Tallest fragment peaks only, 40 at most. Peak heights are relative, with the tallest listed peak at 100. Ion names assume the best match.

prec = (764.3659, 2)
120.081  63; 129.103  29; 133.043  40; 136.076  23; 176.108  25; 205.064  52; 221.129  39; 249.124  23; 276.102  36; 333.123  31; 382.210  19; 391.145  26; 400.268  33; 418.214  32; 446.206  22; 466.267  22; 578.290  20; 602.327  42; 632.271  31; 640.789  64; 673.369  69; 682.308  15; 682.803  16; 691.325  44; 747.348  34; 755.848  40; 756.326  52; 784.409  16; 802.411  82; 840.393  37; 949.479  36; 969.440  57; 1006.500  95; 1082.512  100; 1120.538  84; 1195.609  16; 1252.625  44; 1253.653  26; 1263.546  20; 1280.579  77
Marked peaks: [(120.081, "immonium F"), (129.103, "y1-18"), (133.043, "immonium C(cam)"), (205.064, "b2"), (276.102, "b3"), (333.123, "b4"), (382.210, "b5-64"), (418.214, "a5"), (446.206, "b5"), (466.267, "y4"), (755.848, "p-17^2"), (840.393, "y7"), (969.440, "y8"), (1082.512, "y9"), (1195.609, "y10"), (1252.625, "y11"), (1280.579, "b12")]
Proposed peptides:
#1 M[+15.9949]GAGIIEC[+57.0215]DVAFTK 99%
Monoisotopic mass: 1526.7109 Da
Explained intensity: 44%
Cleavages seen: 8 of 13
From protein: glycerophosphodiester phosphodiesterase (AO090001000113, Q2UP49)
Organism: Aspergillus oryzae
Measured neutral mass: 1526.717 Da
Stretches of unproven order: M1-G2, C8-V10, A11-F12, T13-K14

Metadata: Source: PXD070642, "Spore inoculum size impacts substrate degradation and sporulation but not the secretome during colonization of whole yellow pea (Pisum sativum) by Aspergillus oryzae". Organisms in this study: Lathyrus oleraceus and Aspergillus oryzae RIB40. Recorded for this sample: material: aqueous extract of colonized pea; time: 7 days; medium: whole yellow pea (solid-state fermentation). Digest: trypsin. Instrument = Orbitrap Exploris 480.